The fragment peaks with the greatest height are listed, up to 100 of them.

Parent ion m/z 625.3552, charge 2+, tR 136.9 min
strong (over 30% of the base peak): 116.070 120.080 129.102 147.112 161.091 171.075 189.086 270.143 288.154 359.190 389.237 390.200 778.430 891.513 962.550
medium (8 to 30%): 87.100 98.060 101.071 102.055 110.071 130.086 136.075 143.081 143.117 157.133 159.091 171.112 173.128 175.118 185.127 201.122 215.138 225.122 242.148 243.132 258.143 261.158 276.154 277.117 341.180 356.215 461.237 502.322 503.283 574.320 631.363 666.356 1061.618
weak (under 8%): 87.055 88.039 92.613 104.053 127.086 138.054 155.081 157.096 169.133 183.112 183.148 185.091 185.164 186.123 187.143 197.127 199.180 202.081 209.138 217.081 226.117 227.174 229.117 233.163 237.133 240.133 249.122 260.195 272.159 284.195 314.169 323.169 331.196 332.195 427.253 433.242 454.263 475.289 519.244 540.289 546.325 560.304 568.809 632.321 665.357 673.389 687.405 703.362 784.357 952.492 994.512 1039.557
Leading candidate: STVAIFEILEK - 99%
Modifications: none
Formula: C58H96N12O18
Error: -0.6 ppm
Bond coverage: 9 of 10
Observed mass: 1248.696 Da
Labelled peaks:
147.112: y1
276.154: y2
389.237: y3
502.322: y4
631.363: y5
778.430: y6
891.513: y7
962.550: y8
1061.618: y9
189.086: b2
288.154: b3
359.190: b4
129.102: y1-18
130.086: y1-17
258.143: y2-18
171.075: b2-18
270.143: b3-18
341.180: b4-18
454.263: b5-18
161.091: a2
331.196: a4
143.117: int(VA-28)
157.133: int(AI-28)
171.112: int(VA)
173.128: int(TV-28)
183.112: int(TV-18)
185.127: int(AI)
199.180: int(IL-28)
201.122: int(TV)
215.138: int(EI-28)
225.122: int(EI-18)
227.174: int(IL)
233.163: int(IF-28)
243.132: int(EI)
249.122: int(FE-28)
261.158: int(IF)
272.159: int(TVA)
277.117: int(FE)
284.195: int(VAI)
332.195: int(AIF)
356.215: int(EIL)
390.200: int(IFE)
461.237: int(AIFE)
503.283: int(IFEI)
102.055: imm. E
120.080: imm. F

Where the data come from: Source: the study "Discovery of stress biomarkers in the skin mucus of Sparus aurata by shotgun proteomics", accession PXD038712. Taxonomy: Sparus aurata. Conditions of this sample: material: skin mucus; treatment: hypoxia. Enzyme used for proteolysis: trypsin. Tandem mass spectra were obtained on Q Exactive.